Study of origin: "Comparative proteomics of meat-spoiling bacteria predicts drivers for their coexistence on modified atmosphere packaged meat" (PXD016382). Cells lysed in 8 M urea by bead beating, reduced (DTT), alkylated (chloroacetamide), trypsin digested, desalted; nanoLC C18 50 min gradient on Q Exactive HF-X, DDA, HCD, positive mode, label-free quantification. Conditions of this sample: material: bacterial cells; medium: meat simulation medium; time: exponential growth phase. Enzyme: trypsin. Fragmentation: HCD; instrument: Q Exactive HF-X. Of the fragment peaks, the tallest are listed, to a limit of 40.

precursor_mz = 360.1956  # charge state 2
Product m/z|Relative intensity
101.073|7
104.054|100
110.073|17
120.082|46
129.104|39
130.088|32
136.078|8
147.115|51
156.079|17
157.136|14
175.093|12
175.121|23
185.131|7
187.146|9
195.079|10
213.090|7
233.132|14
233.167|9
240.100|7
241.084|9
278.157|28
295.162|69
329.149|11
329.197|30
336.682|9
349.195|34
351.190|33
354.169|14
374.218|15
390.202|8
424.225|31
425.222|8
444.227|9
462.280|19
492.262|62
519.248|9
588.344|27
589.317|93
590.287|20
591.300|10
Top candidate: MGAEAIK
Probability: 0.30
Other contenders: anything else (confidence 0.70)
Measured neutral mass: 718.377 Da
Fragment ions:
y1 147.115
y6 588.344
y1-H2O 129.104
y1-NH3 130.088
parent-H2O²⁺ 351.190
M immonium 104.054